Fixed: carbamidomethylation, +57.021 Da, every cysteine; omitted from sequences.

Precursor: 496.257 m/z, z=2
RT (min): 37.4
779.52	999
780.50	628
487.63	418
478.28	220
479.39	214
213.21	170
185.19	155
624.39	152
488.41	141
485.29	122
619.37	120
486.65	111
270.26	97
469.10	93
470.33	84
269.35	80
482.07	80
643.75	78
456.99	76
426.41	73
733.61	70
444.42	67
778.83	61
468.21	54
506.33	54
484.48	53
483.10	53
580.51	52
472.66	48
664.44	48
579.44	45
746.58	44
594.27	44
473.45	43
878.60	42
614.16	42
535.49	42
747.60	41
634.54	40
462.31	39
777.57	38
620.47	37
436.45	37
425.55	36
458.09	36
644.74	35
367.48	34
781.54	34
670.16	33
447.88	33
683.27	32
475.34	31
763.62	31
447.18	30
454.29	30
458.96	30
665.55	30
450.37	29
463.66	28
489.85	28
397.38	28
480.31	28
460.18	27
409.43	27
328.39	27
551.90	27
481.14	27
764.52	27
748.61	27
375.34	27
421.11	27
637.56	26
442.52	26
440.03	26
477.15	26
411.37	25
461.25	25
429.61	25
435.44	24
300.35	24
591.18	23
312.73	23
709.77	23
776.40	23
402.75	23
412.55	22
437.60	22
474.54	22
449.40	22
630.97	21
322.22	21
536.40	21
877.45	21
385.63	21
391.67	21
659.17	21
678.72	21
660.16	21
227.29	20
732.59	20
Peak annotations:
- 664.44: y5
- 779.52: y6 +D
- 878.60: y7 +V
- 213.21: b2 +LV
- 328.39: b3 +D
- 185.19: a2
- 300.35: a3
- 487.63: prec-18(2+)
- 780.50: y6+i
Potential peptides: {"LVDEWTTK": "85%"}
Elemental formula: C45H70N10O15 | Monoisotopic mass: 990.5022 Da | Matched intensity: 37% | Backbone bonds with an ion: 3 of 7 | Protein: Serine/threonine-protein kinase WNK2 (Wnk2, Q3UH66) | Position in protein: 2066-2073 | Organism: Mus musculus | Measured neutral mass: 990.499 Da

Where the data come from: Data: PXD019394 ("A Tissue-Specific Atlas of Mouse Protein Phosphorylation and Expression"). The sample derives from Mus musculus. Sample details: run type: fraction series; material: brain; extract: whole proteome, in-gel tryptic digest; fraction: 2. Enzyme: trypsin. MS instrument: LTQ Orbitrap | fragmentation: CID. MS2 resolution: low (0.5 m/z tolerance).